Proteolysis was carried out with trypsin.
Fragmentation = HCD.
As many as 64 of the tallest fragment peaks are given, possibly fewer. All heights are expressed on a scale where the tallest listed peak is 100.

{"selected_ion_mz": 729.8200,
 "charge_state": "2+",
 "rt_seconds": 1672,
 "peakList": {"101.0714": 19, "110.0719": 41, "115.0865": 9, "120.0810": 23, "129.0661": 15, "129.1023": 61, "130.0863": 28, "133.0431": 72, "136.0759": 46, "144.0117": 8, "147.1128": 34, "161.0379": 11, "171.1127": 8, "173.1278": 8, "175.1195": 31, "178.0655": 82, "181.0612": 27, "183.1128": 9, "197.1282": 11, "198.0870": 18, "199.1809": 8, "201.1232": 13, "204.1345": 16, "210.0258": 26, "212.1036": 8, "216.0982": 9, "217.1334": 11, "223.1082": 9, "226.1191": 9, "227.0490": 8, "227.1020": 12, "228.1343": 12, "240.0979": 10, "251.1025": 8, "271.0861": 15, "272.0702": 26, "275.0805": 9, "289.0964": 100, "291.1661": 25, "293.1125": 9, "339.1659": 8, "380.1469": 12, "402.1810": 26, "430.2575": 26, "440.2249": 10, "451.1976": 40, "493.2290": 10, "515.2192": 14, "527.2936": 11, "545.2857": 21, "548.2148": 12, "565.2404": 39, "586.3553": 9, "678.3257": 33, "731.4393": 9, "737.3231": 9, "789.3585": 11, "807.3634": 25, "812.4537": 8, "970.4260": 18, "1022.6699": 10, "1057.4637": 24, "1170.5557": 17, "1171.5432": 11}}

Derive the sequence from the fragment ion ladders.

Neutral precursor mass: 1457.625 Da, from m/z 729.8200 at charge 2+.

Stepping through the y ions from the C-terminus, beginning from water plus a proton (19.018):
y1 147.1128: +128.0950 = K
y2 204.1345: +57.0217 = G
y3 291.1661: +87.0316 = S
y4 451.1976: +160.0315 = C(+57.02)
y5 565.2404: +114.0428 = N
y6 678.3257: +113.0853 = L/I
y7 807.3634: +129.0377 = E
y8 970.4260: +163.0626 = Y
y9 1057.4637: +87.0377 = S
y10 1170.5557: +113.0920 = L/I
MH+ exceeds the last y ion by 288.08, corresponding to maybe C(+57.02) + Q; order not shown

With a proton (1.007) as the starting point, the b ladder from the N-terminus reads:
b2 289.0964: +288.0891 = maybe C(+57.02) + Q; order not shown
b3 402.1810: +113.0846 = L/I

Together the steps give <288.0891>LSYELNC[Carbamidomethyl]SGK, with each open stretch written as its mass. I and L are not distinguished.

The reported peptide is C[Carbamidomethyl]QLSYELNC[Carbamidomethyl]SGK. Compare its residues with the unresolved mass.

C[Carbamidomethyl]Q weighs 288.089, for the gap of 288.0891.
Total: 1457.628 Da calculated, 1457.625 Da from the precursor.

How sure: 99%
Fragment assignments: 101.0714 imm. Q | 129.1023 y1-H2O | 130.0863 y1-NH3 | 133.0431 a1 | 136.0759 imm. Y | 147.1128 y1 | 173.1278 internal LS-CO | 183.1128 internal LS-H2O | 201.1232 internal LS | 204.1345 y2 | 223.1082 internal SY-CO | 228.1343 internal LN | 251.1025 internal SY | 271.0861 b2-H2O | 272.0702 b2-NH3 | 275.0805 internal NC[Carbamidomethyl] | 289.0964 b2 | 291.1661 y3 | 293.1125 internal YE | 380.1469 internal SYE | 402.1810 b3 | 451.1976 y4 | 493.2290 internal LSYE | 548.2148 y5-NH3 | 565.2404 y5 | 678.3257 y6 | 789.3585 y7-H2O | 807.3634 y7 | 970.4260 y8 | 1057.4637 y9 | 1170.5557 y10